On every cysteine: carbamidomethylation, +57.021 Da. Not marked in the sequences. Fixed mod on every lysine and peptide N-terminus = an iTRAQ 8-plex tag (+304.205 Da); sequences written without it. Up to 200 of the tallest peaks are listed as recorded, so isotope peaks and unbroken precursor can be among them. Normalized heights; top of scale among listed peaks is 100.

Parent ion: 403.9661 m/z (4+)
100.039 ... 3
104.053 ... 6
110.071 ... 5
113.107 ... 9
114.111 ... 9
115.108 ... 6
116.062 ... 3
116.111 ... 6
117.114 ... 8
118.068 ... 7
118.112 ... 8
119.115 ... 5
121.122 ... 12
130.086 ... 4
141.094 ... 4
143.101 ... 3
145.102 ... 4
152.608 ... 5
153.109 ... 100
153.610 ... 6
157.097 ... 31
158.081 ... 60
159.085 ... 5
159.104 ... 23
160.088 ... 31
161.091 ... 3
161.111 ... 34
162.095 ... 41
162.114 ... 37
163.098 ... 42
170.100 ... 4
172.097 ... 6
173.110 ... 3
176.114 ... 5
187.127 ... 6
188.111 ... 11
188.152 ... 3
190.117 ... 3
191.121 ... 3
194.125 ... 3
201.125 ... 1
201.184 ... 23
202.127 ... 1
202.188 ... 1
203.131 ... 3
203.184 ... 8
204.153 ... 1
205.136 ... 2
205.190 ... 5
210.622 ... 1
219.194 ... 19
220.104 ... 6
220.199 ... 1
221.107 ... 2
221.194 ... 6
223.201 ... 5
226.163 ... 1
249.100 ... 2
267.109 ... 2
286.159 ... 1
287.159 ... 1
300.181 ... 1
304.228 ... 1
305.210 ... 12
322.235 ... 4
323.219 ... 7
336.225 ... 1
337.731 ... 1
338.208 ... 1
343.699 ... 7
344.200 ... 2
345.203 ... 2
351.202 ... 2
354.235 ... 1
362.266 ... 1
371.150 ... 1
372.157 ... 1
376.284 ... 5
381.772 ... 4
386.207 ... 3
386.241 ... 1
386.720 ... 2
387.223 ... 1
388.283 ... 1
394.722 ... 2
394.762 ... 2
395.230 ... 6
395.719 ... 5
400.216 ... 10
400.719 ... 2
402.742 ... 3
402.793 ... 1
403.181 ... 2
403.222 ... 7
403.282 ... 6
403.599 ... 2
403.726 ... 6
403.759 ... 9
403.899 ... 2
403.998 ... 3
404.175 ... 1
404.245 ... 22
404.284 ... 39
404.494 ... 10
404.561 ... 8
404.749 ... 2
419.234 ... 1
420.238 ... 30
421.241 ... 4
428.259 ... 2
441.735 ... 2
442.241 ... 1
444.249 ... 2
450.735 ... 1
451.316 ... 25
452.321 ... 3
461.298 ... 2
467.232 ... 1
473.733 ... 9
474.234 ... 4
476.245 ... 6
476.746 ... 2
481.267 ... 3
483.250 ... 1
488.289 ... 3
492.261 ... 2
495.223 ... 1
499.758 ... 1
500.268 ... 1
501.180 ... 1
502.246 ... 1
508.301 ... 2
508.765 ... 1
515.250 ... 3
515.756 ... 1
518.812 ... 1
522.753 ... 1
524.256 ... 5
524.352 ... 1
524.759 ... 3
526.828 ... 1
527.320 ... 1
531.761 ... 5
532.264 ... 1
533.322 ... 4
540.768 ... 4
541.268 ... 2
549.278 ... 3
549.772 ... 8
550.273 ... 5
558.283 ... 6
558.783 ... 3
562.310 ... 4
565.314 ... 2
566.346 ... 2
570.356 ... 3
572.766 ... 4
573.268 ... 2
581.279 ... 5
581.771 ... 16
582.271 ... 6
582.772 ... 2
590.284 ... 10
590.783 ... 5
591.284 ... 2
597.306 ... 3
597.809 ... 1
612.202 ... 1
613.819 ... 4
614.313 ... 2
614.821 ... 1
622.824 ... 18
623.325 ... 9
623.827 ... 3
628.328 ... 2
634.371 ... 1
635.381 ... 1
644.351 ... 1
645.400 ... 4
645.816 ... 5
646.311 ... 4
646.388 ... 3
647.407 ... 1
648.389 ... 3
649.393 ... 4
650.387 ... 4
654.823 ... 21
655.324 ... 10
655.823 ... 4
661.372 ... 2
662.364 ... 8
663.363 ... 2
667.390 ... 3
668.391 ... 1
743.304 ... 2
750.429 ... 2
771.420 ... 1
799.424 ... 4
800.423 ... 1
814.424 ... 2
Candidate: DIEHM[Oxidation]TDK
P(correct): 0.99
Modifications: oxidation on M5
Calculated mass: 1611.8388 Da
Explained intensity: 22%
Backbone bonds with an ion: 7 of 7
Taxon: Phaeodactylum tricornutum
Neutral mass: 1611.835 Da
Explained peaks:
451.316  y1 +K
226.163  y1^2+
566.346  y2 +D
667.390  y3 +T
814.424  y4 +M[Oxidation]
476.245  y5^2+ +H
540.768  y6^2+ +E
597.306  y7^2+ +I
420.238  b1 +D
533.322  b2 +I
662.364  b3 +E
799.424  b4 +H
400.216  b4^2+
473.733  b5^2+ +M[Oxidation]
524.256  b6^2+ +T
581.771  b7^2+ +D
750.429  y4-CH4SO
444.249  y5-CH4SO^2+
508.765  y6-CH4SO^2+
531.761  y6-H2O^2+
644.351  b3-H2O
515.250  b6-H2O^2+
572.766  b7-H2O^2+
634.371  a3
104.053  imm M
110.071  imm H
305.210  whole tag
113.107  reporter
114.111  reporter
115.108  reporter
116.111  reporter
117.114  reporter
118.112  reporter
119.115  reporter
121.122  reporter
400.719  b4^2+ M+1
421.241  b1 M+1
452.321  y1 M+1
474.234  b5^2+ M+1
476.746  y5^2+ M+1
515.756  b6-H2O^2+ M+1
524.759  b6^2+ M+1
532.264  y6-H2O^2+ M+1
541.268  y6^2+ M+1
573.268  b7-H2O^2+ M+1
582.271  b7^2+ M+1
582.772  b7^2+ M+2
597.809  y7^2+ M+1
663.363  b3 M+1
668.391  y3 M+1
800.423  b4 M+1

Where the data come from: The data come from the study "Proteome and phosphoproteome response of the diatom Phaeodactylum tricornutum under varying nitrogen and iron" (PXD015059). The material is from Phaeodactylum tricornutum. The peptides come from proteins digested with trypsin. The instrument in this experiment was LTQ Orbitrap Velos.